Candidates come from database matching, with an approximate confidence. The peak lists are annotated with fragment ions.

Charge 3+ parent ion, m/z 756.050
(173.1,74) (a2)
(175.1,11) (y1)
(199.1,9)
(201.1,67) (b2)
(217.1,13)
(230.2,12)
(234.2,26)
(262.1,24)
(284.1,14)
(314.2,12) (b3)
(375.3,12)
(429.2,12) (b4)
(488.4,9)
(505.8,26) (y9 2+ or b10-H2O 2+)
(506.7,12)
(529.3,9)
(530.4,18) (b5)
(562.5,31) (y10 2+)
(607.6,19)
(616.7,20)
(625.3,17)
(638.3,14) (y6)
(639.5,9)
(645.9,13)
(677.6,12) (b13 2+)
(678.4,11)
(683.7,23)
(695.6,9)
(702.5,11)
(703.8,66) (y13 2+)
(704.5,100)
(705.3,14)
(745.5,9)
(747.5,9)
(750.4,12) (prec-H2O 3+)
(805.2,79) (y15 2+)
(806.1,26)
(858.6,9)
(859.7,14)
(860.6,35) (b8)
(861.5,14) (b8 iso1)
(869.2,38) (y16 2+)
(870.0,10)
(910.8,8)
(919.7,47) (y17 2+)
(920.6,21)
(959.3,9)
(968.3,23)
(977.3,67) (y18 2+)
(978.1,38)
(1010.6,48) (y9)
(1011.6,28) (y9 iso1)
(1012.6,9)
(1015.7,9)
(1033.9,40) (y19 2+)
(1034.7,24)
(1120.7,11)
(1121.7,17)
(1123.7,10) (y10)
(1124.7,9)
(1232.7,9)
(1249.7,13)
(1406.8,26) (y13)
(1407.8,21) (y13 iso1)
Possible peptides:
  SLLDTQTTPADIPFKGGSFDR | near certain
Modifications: none
Elemental formula: C100H156N26O34
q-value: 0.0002
Protein's organism: Ruminiclostridium cellulolyticum
Stretches of unproven order: S1-L2, P9-D11, F14-K15, G16-D20

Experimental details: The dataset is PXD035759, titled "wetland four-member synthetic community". Conditions of this sample: organism: Ruminiclostridium cellulolyticum + Desulfovibrio vulgaris + Methanospirillum hungatei + Methanosaeta concilii; strain: H10 + Hildenborough + JF-1 + GP6; material: cells (quad-culture cell pellet); medium: modified VM medium with 10 g/L cellulose. Proteins were digested with trypsin. Acquired on LTQ Orbitrap Elite with HCD. The fragment scans are low resolution (about ±0.5 m/z).